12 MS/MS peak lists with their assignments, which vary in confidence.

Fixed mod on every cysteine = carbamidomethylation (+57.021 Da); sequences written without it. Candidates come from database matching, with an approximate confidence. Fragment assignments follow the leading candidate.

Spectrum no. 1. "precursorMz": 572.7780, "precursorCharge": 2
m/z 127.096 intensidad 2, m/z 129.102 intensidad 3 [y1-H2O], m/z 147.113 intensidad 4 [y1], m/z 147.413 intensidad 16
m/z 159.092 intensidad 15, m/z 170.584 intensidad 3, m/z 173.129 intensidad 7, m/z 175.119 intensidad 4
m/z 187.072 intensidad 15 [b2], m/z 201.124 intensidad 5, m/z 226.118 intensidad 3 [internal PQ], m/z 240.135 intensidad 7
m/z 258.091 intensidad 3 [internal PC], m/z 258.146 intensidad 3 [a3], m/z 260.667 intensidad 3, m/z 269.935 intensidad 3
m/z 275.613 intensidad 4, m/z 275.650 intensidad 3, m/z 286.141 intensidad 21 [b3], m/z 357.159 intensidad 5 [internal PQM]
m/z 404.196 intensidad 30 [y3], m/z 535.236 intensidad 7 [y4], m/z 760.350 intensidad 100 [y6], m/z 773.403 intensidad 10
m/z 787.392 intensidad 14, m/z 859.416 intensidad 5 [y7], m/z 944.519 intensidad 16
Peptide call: EGVVPQMPCK
Confidence: 99%
Other possibilities: none

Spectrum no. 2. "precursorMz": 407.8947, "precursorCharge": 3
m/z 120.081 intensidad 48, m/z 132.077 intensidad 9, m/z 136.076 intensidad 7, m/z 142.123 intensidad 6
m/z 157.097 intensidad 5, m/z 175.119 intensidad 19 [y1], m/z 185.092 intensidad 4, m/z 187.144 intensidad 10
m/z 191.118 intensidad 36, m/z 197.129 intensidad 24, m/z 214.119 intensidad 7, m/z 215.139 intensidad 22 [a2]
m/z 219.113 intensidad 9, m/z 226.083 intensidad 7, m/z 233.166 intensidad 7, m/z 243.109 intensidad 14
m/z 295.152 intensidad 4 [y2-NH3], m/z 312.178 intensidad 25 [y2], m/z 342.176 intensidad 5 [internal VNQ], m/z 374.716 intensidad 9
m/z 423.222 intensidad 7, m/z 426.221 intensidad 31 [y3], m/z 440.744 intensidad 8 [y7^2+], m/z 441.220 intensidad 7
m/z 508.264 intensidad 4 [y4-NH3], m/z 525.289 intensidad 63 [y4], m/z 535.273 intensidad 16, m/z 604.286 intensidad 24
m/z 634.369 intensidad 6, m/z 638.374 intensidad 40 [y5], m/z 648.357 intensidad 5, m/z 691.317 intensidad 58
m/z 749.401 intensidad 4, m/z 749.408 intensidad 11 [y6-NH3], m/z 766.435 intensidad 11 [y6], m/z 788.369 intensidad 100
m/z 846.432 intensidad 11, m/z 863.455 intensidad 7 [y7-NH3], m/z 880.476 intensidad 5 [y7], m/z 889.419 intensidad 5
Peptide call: ELVNQIVNHR
Confidence: 99%
Other possibilities: none

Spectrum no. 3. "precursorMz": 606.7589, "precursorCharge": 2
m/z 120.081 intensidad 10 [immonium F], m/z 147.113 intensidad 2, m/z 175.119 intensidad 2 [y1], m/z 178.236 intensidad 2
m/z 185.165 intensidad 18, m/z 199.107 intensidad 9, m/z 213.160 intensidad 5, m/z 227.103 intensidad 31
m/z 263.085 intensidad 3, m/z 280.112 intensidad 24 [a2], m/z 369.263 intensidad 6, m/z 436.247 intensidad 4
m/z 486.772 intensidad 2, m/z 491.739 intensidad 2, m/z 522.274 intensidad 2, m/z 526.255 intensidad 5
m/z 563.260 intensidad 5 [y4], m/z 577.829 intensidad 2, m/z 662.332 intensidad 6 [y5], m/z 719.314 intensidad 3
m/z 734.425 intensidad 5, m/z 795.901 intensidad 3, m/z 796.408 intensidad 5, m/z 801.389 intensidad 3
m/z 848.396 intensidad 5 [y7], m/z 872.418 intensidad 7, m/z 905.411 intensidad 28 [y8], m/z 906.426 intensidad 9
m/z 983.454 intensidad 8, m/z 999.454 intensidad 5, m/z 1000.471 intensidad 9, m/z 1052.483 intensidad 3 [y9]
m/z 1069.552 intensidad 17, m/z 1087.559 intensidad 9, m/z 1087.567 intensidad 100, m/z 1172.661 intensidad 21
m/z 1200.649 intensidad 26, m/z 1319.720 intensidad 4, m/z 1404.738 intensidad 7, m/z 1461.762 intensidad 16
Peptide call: CFGGEVSWDR
Confidence: 99%
Other possibilities: none

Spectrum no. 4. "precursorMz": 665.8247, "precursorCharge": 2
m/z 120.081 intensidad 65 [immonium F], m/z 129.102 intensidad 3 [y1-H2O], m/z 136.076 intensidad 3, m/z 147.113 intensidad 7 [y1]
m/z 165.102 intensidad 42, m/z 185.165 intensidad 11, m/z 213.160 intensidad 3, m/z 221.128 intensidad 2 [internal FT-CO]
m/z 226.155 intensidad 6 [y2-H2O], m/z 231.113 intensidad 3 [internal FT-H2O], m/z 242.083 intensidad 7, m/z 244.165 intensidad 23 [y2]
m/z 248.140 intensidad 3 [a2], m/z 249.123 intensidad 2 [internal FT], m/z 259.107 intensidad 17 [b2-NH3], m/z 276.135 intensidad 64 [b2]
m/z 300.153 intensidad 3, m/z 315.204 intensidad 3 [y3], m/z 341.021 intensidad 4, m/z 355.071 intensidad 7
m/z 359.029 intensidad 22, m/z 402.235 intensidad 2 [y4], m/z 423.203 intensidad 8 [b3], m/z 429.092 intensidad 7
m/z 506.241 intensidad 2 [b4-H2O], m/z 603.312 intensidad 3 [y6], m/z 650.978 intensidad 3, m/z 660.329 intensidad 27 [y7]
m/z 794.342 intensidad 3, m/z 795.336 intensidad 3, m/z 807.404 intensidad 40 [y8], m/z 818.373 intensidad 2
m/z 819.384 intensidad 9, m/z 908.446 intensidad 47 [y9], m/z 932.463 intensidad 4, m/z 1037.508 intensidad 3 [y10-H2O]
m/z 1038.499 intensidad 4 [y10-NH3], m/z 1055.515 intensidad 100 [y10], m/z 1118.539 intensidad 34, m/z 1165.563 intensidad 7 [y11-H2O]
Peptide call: FQFTFGSNSAPK
Confidence: 99%
Other possibilities: none

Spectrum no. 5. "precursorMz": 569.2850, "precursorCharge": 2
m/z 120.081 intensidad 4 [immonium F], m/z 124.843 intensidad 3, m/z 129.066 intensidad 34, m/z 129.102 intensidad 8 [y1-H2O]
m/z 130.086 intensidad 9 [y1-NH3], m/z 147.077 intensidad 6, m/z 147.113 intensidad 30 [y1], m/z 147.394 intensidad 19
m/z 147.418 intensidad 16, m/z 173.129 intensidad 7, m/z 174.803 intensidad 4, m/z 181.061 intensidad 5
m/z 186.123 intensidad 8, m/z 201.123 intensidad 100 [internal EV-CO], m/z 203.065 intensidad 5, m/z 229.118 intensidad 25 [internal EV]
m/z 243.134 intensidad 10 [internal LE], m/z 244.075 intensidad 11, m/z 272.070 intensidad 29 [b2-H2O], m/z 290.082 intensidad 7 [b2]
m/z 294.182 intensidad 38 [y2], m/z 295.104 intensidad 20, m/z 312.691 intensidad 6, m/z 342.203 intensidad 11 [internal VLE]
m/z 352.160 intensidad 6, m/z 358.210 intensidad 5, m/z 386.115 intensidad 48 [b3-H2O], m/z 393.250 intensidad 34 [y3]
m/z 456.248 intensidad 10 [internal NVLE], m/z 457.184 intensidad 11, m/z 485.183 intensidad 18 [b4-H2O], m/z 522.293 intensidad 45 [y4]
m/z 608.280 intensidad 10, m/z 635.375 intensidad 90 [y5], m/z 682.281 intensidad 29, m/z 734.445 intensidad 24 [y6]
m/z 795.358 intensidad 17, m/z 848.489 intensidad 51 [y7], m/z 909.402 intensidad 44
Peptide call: ECNVLEVFK
Confidence: 99%
Other possibilities: none

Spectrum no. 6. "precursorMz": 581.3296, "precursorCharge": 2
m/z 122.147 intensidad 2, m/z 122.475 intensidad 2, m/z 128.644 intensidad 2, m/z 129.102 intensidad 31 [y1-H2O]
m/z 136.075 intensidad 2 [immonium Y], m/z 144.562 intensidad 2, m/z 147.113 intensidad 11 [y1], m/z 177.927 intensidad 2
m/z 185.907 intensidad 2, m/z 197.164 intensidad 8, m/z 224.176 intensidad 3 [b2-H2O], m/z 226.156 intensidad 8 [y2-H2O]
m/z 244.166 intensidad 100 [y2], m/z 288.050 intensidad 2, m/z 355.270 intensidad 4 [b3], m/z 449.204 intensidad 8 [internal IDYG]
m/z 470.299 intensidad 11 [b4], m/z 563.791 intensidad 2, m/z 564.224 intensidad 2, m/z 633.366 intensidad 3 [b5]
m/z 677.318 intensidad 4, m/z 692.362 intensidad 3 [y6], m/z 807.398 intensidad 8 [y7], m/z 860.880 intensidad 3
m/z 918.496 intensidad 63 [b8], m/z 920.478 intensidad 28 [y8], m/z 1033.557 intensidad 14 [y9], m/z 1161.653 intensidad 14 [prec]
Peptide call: KLIDYGLDPK
Confidence: 99%
Other possibilities: none

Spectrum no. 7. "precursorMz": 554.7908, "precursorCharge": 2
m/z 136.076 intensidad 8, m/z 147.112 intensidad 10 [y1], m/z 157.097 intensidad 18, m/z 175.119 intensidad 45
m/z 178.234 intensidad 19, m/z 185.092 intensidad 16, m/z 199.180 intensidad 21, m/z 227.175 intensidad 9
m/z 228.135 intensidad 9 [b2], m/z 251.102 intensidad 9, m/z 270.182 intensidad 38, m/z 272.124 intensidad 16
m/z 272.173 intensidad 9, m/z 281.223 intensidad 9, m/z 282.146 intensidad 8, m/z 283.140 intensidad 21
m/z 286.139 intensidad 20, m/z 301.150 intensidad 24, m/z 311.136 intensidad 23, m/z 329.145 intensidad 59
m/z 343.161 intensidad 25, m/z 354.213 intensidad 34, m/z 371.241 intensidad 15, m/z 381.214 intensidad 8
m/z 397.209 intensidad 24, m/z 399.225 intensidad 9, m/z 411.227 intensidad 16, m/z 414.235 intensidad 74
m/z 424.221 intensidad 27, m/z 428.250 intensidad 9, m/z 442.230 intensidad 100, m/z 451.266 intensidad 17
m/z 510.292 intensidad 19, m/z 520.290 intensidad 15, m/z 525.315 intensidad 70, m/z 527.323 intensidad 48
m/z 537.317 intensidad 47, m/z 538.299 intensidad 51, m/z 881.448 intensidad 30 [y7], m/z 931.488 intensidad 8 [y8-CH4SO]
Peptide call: LNMM[+15.9949]EITLK
Confidence: 45%
Other possibilities: LNM[+15.9949]MEITLK - 40%

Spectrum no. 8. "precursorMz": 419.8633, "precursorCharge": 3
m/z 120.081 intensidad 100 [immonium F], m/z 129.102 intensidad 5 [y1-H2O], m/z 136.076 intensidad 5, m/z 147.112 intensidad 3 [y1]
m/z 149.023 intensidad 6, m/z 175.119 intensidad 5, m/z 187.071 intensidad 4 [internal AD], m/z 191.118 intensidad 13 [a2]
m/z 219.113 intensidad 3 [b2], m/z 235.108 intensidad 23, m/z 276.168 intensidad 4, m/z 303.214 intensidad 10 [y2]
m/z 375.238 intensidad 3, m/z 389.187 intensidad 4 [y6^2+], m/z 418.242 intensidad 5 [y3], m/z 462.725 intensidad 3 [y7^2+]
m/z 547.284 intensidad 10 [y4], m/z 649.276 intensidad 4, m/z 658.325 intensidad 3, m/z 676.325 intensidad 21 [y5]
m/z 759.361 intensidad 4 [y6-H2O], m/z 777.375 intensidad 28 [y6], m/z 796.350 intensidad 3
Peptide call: FADFTEEDRK
Confidence: 99%
Other possibilities: none

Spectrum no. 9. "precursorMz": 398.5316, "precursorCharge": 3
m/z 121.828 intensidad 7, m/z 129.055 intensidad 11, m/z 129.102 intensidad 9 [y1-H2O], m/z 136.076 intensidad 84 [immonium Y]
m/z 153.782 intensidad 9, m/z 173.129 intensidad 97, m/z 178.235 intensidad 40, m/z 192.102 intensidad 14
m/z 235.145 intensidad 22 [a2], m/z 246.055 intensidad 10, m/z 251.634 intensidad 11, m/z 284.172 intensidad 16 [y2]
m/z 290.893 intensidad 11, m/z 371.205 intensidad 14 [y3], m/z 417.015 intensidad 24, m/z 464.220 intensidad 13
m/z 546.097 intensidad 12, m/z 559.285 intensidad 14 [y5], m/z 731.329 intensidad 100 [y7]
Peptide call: VYTVGDTSSHK
Confidence: 90%
Other possibilities: none

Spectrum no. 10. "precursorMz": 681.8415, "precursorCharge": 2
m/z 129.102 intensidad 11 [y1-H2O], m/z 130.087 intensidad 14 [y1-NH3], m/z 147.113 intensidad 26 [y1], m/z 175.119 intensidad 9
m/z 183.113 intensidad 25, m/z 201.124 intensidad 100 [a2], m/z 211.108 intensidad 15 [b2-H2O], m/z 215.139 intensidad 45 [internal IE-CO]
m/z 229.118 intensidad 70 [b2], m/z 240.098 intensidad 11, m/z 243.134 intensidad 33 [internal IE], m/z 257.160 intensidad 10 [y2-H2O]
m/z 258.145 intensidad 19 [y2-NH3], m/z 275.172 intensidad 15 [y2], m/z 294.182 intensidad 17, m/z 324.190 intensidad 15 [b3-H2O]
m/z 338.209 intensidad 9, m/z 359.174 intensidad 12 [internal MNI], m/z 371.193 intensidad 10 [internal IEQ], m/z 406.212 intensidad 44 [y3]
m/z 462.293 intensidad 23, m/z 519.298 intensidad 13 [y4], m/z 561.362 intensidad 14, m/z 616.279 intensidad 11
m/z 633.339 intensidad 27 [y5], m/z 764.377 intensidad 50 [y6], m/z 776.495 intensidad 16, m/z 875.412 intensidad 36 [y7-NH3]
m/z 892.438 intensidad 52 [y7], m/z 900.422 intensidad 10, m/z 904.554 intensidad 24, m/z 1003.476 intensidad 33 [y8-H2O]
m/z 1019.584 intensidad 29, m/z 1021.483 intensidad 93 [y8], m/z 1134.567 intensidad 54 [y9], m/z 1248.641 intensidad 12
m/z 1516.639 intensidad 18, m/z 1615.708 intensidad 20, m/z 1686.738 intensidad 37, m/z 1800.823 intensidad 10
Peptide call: EVIEQMNIMQK
Confidence: 99%
Other possibilities: none

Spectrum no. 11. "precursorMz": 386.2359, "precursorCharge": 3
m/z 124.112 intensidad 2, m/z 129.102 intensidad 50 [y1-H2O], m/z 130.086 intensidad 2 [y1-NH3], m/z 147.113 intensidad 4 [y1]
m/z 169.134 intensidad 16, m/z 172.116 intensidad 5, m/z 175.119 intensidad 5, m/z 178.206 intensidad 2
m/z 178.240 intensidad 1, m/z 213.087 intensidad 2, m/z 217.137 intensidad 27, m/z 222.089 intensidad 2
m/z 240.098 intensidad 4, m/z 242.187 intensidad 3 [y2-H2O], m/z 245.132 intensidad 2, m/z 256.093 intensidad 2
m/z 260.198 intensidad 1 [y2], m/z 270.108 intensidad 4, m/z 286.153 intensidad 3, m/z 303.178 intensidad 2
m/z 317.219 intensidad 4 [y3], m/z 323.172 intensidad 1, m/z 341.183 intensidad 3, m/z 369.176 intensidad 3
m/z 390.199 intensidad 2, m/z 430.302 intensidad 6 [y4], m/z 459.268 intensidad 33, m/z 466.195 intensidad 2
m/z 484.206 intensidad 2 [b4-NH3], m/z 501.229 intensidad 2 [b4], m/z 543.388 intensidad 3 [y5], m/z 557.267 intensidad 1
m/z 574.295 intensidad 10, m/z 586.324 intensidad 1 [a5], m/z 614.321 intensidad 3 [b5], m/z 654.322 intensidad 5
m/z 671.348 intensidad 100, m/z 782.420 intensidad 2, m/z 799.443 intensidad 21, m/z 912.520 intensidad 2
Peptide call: KEDQILLGLK
Confidence: 90%
Other possibilities: none

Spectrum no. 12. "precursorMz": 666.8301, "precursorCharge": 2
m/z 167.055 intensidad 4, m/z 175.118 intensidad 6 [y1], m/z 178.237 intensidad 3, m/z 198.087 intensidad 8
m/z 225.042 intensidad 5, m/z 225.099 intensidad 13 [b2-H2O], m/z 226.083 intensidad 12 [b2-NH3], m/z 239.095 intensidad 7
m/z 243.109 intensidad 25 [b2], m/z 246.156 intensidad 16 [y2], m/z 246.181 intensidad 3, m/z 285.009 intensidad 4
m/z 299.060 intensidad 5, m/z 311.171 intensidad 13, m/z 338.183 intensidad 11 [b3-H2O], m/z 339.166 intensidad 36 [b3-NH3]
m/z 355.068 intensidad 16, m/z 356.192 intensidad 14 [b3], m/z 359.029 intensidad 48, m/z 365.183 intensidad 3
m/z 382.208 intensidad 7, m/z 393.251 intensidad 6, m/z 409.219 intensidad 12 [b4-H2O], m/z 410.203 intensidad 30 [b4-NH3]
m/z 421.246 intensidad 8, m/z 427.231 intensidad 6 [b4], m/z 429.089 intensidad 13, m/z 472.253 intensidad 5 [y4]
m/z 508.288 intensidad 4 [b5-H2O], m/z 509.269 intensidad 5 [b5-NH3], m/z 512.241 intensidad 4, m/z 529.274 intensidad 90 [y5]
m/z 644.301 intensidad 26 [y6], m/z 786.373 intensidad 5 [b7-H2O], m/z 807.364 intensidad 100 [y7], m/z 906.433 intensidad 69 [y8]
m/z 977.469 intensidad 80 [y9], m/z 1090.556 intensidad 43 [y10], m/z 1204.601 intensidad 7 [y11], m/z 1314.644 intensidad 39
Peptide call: QNLAVYDGPEAR
Confidence: 99%
Other possibilities: none

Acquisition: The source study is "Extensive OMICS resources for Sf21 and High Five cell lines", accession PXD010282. Species in the dataset: Spodoptera frugiperda and Trichoplusia ni. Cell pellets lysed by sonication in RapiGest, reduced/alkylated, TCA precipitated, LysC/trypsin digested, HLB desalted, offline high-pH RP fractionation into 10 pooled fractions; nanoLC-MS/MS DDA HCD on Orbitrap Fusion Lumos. Digested with trypsin. Fragments with a clear isotope pattern were recalculated as singly charged ions.